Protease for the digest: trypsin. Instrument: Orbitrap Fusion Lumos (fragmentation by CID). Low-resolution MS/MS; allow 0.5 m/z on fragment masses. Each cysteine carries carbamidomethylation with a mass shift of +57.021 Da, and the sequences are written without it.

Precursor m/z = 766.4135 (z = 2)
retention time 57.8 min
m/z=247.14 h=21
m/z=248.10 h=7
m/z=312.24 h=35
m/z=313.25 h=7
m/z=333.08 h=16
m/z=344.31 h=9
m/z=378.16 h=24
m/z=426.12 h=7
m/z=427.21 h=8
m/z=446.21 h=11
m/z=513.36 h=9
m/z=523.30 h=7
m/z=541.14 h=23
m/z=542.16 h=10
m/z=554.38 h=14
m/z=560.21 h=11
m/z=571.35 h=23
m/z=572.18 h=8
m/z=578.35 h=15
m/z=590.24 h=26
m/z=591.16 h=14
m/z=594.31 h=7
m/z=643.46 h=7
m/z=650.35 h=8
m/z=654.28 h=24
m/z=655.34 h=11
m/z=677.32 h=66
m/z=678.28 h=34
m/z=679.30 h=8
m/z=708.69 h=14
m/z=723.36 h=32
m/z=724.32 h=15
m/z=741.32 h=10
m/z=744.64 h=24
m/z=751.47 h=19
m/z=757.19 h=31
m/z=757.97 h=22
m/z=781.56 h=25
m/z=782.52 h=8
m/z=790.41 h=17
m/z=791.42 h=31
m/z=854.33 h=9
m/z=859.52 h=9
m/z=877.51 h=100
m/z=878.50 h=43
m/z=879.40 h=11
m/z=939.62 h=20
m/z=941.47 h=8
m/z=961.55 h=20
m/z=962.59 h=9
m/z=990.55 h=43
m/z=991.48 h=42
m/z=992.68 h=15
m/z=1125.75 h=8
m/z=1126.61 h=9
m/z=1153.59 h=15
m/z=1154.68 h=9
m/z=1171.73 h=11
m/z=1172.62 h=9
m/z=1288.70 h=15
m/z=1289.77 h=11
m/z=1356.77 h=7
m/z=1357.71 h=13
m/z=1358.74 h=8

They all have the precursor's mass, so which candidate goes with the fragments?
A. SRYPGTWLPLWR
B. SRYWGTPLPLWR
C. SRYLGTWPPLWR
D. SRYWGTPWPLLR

SRYWGTPLPLWR, option B.

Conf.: 0.99
Assigned peaks: 723.36 (y11^2), 757.19 (parent-18^2), 781.56 (y6), 571.35 (y4), 961.55 (b8), 939.62 (y8), 751.47 (b6), 1153.59 (b10-18), 1288.70 (y10), 554.38 (y4-17 or y9-18^2), 1357.71 (b11), 1171.73 (b10), 1289.77 (y10 isotope), 962.59 (b8 isotope), 344.31 (y2-17), 1172.62 (b10 isotope), 1358.74 (b11 isotope), 782.52 (y6 isotope), 1125.75 (y9), 572.18 (y4 isotope), 650.35 (b5)